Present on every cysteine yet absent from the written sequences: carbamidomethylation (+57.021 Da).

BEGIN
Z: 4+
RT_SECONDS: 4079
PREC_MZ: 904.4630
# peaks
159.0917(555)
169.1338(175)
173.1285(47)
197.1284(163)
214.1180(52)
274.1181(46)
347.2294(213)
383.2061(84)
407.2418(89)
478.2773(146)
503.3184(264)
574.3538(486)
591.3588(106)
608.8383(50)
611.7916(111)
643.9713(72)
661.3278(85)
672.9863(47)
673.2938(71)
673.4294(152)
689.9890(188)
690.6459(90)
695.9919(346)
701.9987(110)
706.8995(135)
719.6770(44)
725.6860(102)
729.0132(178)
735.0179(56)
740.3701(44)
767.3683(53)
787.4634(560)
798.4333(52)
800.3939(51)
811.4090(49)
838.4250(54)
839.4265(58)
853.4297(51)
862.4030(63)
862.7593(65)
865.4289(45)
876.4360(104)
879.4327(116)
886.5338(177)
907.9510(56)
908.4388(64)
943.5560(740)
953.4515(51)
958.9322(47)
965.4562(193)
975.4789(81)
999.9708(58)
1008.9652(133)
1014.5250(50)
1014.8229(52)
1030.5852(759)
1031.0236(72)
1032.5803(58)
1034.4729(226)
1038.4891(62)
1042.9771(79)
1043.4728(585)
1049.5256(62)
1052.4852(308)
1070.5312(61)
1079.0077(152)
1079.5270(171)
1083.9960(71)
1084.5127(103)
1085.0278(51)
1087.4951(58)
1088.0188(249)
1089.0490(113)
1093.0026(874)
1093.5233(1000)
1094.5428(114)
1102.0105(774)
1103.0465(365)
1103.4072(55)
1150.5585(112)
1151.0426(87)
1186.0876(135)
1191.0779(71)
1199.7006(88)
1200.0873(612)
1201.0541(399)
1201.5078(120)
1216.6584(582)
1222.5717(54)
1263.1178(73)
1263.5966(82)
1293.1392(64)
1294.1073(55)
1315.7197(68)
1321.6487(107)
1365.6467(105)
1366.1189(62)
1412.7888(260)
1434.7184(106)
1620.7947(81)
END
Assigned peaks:
347.2294 y3+ +SLK
503.3184 y5+ +GV
574.3538 y6+ +A
673.4294 y7+ +V
787.4634 y8+ +N
886.5338 y9+ +V
943.5560 y10+ +G
1030.5852 y11+ +S
1216.6584 y12+ +W
608.8383 y12++
1315.7197 y13+ +V
1412.7888 y14+ +P
706.8995 y14++
798.4333 y24+++
407.2418 b4+
478.2773 b5+ +A
591.3588 b6+ +L
838.4250 b8+ +SC
975.4789 b9+ +H
1222.5717 b11+ +GW(+3.99)
611.7916 b11++
1321.6487 b12+ +V
661.3278 b12++
1434.7184 b13+ +L
1620.7947 b15+ +GE
879.4327 b16++ +H
907.9510 b17++ +G
965.4562 b18++ +D
643.9713 b18+++
1008.9652 b19++ +S
672.9863 b19+++
1052.4852 b20++ +S
701.9987 b20+++
1102.0105 b21++ +V
735.0179 b21+++
1150.5585 b22++ +P
767.3683 b22+++
1200.0873 b23++ +V
800.3939 b23+++
1293.1392 b24++ +W
862.4030 b24+++
999.9708 b19-H2O++
1043.4728 b20-H2O++
1093.0026 b21-H2O++
1191.0779 b23-H2O++
169.1338 internal VP-CO
197.1284 internal VP
214.1180 internal VN
274.1181 internal WS
383.2061 internal PVW
159.0917 imm(W)
839.4265 b8+ isotope
Peptide call: LGVHALSCHGW(+3.99)VLGEHGDSSVPVWSGVNVAGVSLK
Chance of being right: 85%
Mods: oxidation to kynurenine on W11 | Elemental formula: C160H248N46O48S | Monoisotopic mass: 3613.8100 Da | Mass error: +3.6 ppm | Matched intensity: 65% | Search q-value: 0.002 | Measured neutral mass: 3613.823 Da | Residues whose order the peaks leave open: L1-H4, S7-C8, G10-W11, G14-E15, G31-V32, S33-K35

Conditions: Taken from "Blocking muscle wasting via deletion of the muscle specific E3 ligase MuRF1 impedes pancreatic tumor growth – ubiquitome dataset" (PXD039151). The sample was sourced from Mus musculus. Experimental condition: material: tibialis anterior muscle (pooled); extract: diGly (K-ε-GG) ubiquitin remnant peptide enrichment. Proteins were proteolysed with trypsin. Spectra from Orbitrap Fusion Lumos, fragmentation method HCD.